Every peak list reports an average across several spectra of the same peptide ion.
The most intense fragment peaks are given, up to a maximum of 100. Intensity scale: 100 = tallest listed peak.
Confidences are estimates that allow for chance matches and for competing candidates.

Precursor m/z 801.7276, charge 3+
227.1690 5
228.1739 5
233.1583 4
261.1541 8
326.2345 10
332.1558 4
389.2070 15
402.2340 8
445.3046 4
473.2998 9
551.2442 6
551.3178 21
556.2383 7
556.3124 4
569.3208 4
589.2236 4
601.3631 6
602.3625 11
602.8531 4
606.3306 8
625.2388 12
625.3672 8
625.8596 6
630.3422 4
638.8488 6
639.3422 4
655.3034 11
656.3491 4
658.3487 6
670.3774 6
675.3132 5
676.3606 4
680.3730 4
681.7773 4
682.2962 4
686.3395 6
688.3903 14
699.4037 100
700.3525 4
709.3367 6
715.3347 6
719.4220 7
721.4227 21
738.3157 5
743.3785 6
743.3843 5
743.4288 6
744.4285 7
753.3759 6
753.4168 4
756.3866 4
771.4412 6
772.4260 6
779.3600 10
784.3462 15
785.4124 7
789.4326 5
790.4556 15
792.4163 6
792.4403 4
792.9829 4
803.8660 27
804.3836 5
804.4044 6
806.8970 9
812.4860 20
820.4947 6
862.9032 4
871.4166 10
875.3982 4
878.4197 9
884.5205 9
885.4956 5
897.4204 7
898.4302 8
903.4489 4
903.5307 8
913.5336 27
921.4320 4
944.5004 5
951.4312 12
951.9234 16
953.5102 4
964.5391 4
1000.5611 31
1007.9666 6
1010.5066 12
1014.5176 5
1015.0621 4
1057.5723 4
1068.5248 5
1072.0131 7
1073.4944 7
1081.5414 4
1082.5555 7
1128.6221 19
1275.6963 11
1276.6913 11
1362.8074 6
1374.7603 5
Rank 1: FLQIC[Carbamidomethyl]EELGMTALIEVHDER
Confidence: 0.99
Modifications: carbamidomethylation on C5
Ions assigned: a2 = 233.1583; b2 = 261.1541; b3 = 389.2070; y4 = 556.2383; y5 = 655.3034; y6 = 784.3462; y14 2+ = 806.8970; y15-NH3 2+ = 862.9032; y15 2+ = 871.4166; y7 = 897.4204; y16 2+ = 951.4312; y16 2+ iso1 = 951.9234; y17 2+ = 1007.9666; y8 = 1010.5066; y18 2+ = 1072.0131; b9-NH3 = 1073.4944; y9 = 1081.5414

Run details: The sample under study is from Zea mays. Precursors were fragmented using CID.